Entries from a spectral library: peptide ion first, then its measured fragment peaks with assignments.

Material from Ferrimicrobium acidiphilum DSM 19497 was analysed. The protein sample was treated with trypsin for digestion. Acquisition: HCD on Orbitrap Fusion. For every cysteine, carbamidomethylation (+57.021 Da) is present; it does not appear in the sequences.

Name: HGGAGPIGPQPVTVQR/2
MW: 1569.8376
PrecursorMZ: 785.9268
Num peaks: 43
138.743 3
138.989 3
151.358 3
155.081 3 GP internal
167.092 4 a2
173.385 13
173.405 12
175.118 10 y1
195.087 32 b2
234.099 6 b3-H2O
252.109 13 b3
295.152 6 a4
303.178 10 y2
323.146 28 b4
380.168 26 b5
425.251 7
453.249 7
463.935 4
503.294 11 y4
562.309 15 a7
590.304 37 b7
596.348 8 y11++
619.334 5 a8
624.856 13 y12++
647.326 22 b8
688.880 6 y14++
699.417 31 y6
717.397 13 y15++
768.417 6
776.921 66 parent-H2O++
777.912 7
872.436 22 b10
924.525 55 y8
981.548 100 y9
1068.557 12 b12
1094.634 7 y10
1191.682 54 y11
1248.706 60 y12
1268.685 8 b14
1319.744 19 y13
1376.764 54 y14
1396.714 10
1433.786 35 y15
ID confidence: confident, 99%

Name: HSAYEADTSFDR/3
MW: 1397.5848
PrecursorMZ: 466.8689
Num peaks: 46
130.050 8
136.076 15 Imm-Y
149.345 4
159.509 4
171.076 11 TS-H2O internal
173.387 28
173.406 16
175.119 32 y1
187.072 11 AD internal
189.087 9 TS internal
199.070 5 DT-H2O internal
202.438 5
217.083 5 DT internal
225.098 28 b2
248.115 6
255.968 5
273.119 5 y2-NH3
275.632 6
278.125 6 b3-H2O
290.147 16 y2
294.626 6 b5++
295.139 9
296.135 27 b3
304.147 7 y5-H2O++
308.482 5
313.151 6 y5++
333.179 5
361.660 19 y6-H2O++
431.206 17 a4
437.216 72 y3
455.195 7
459.200 78 b4
506.236 7 y4-H2O
524.248 100 y4
560.248 7 a5
570.235 11 b5-H2O
588.244 100 b5
625.297 80 y5
641.270 12 b6-H2O
659.281 39 b6
722.313 38 y6-H2O
740.324 42 y6
756.289 6
774.311 47 b7
793.352 30 y7-H2O
811.359 19 y7
ID confidence: confident, 99%

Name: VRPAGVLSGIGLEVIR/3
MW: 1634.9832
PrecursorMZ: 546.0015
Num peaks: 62
143.117 6 GI-CO internal
143.724 1
164.357 1
171.113 4 GI internal
173.127 1
173.386 5
173.404 3
175.119 2 y1
184.141 1
185.340 1
201.124 1 LS internal
217.122 8
228.135 1 AGV internal
240.134 1 LSG-H2O internal
256.177 2 b2
258.145 1 LSG internal
276.684 2
288.203 3 y2
290.682 2 b6++
315.203 2 y5++
347.222 4 b7++
377.244 1
381.736 4 b8-H2O++
387.272 7 y3
390.740 5 b8++
400.256 4 y7++
410.245 7 b9-H2O++
419.251 4 b9++
419.762 2 y8-H2O++
460.753 1
462.239 9
475.794 2 b10++
481.292 6 b5
504.301 2 b11++
516.315 23 y4
540.000 5 parent-H2O+++
552.364 6 a6
580.358 40 b6
601.331 22
629.400 18 y5
665.450 5 a7
686.421 100 y6
693.443 21 b7
699.861 2
706.400 6
707.395 2
780.476 7 b8
799.506 10 y7
809.508 2
819.491 3 b9-H2O
837.495 56 b9
856.527 18 y8
874.447 7
877.468 2
921.501 3
922.582 2 a10
925.549 2 y9-H2O
930.482 3
943.558 23 y9
950.584 5 b10
1007.602 7 b11
1358.746 2
ID confidence: confident, 99%